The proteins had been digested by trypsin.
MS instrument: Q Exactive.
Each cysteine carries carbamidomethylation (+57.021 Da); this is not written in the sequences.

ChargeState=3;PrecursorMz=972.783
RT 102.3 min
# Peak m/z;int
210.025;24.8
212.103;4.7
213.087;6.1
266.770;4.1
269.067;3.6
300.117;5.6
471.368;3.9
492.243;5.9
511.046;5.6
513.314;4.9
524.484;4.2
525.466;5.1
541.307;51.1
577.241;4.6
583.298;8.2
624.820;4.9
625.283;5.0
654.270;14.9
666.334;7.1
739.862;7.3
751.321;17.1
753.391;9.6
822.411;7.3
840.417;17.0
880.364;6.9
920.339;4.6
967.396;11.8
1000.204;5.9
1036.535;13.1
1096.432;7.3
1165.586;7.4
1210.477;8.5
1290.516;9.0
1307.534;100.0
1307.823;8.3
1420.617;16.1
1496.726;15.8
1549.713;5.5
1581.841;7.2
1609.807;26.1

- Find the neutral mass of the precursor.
  The expression (m/z − 1.00728) × 3 evaluates to 2915.327 Da.

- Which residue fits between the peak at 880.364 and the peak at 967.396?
  The residue mass of serine (S) is 87.032, which matches the gap of 87.032.

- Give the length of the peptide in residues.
  Residues: 27.

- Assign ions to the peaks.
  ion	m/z
y4	492.243
y7	751.321
y8	880.364
y9	967.396
y10	1096.432
y11	1210.477
y12	1307.534
y12++	654.270
y13	1420.617
b5	541.307
b7	753.391
b8	840.417
b10	1036.535
b11	1165.586
b11++	583.298
b14	1496.726
b15	1609.807
y12-NH3	1290.516
b8-H2O	822.411
b12-H2O++	624.820
b14-H2O++	739.862
a5	513.314
internal PN	212.103
internal PD	213.087
internal PDS	300.117
internal PDSPVE	625.283

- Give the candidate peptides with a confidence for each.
  DRGVIPDSPVETTELPNESEGSDDTTR - 99%

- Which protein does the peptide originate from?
  Trafficking protein particle complex subunit (C3747_97g160, A0A2V2WI27, Trypanosoma cruzi), residues 227 to 253 (shared; other genes: 3).

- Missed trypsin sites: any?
  1, located after R2.

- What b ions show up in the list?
  b5, b7, b8, b10, b11, b14 and b15.